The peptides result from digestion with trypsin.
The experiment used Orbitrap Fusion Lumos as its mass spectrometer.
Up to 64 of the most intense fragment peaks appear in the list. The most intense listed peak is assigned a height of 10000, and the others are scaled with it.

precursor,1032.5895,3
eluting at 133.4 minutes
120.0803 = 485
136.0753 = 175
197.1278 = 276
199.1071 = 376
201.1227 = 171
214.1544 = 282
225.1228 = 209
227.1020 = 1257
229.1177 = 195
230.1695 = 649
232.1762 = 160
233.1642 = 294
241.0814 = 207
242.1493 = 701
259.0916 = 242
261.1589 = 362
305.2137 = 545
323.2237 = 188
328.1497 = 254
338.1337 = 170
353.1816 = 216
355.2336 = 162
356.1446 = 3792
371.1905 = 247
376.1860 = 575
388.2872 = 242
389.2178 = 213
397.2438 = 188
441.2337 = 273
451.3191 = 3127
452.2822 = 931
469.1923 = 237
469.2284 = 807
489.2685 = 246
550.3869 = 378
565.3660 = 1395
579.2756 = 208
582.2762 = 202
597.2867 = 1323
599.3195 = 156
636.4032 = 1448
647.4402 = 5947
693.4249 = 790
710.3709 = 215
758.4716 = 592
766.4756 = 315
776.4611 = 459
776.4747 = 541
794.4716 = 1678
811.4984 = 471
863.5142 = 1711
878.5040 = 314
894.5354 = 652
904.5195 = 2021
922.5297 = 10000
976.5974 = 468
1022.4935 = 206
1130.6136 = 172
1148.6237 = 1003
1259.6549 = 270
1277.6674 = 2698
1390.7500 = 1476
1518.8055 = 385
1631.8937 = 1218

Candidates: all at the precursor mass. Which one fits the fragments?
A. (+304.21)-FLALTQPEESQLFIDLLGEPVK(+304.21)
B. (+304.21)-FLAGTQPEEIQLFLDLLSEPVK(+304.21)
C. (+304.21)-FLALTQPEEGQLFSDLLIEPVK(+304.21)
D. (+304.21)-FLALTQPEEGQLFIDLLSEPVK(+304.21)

B: (+304.21)-FLAGTQPEEIQLFLDLLSEPVK(+304.21).

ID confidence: 0.99
What each peak is: {"922.53": "b6", "647.44": "y3", "356.14": "int PEE", "451.32": "y1", "1277.67": "b9", "904.52": "b6-H2O", "863.51": "y5", "794.47": "b5", "1390.75": "b10", "636.40": "b3", "565.37": "b2", "597.29": "int PEEIQ", "227.10": "int PE", "1631.89": "b12", "1148.62": "b8", "452.28": "b1", "469.23": "int PEEI", "693.42": "b4", "242.15": "int IQ", "894.54": "a6", "758.47": "y4-H2O", "376.19": "int FLD", "305.21": "intact tag", "776.47": "y4", "120.08": "F immonium", "976.60": "y6", "776.46": "b5-H2O", "1518.81": "b11", "550.39": "y2", "199.11": "int PE-CO", "261.16": "int LF", "766.48": "a5", "233.16": "int LF-CO", "214.15": "int IQ-CO", "197.13": "int PV", "1259.65": "b9-H2O", "371.19": "int EIQ", "489.27": "int LFLD", "259.09": "int EE", "353.18": "int EIQ-H2O", "710.37": "int PEEIQL", "389.22": "int QLF", "241.08": "int EE-H2O", "229.12": "int LD", "1130.61": "b8-H2O", "201.12": "int LS", "338.13": "int PEE-H2O", "355.23": "int IQL"}